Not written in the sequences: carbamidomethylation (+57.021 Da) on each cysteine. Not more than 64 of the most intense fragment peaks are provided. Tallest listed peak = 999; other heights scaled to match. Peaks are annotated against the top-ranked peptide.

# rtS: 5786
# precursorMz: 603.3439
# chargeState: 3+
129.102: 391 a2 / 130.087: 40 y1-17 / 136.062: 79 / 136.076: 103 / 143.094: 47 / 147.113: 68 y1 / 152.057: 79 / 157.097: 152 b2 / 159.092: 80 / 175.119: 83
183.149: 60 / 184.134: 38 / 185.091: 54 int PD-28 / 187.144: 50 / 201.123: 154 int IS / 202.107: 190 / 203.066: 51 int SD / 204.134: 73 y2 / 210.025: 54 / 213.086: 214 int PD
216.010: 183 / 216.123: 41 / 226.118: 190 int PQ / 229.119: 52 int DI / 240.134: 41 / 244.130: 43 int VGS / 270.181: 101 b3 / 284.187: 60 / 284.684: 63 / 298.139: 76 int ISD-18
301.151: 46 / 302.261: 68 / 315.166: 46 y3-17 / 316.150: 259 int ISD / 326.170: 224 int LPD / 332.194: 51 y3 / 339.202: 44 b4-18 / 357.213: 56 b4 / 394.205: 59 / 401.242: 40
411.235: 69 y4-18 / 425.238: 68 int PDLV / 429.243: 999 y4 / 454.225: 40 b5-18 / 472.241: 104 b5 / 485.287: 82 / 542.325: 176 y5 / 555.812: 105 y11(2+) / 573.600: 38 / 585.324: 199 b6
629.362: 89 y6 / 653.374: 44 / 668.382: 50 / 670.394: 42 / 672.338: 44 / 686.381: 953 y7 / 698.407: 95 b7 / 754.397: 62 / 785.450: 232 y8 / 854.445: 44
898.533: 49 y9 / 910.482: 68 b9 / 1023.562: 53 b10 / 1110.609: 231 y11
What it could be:
  GVISDILPDLVGSLPQGK (almost certain, 99%)
PTMs: none | Explained intensity: 76% | Protein match: Uncharacterized protein (Esi_0283_0013, D8LK88) | Protein positions: 873-890 | Precursor neutral mass: 1807.010 Da

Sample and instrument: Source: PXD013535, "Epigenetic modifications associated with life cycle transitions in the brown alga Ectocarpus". The sample was prepared from Ectocarpus siliculosus. Sample details: strain: Ec32; material: histones from isolated nuclei; extract: acid-extracted histones, SDS-PAGE gel band, protease digest. Digested with trypsin. How were the spectra acquired? On Q Exactive HF-X, using HCD.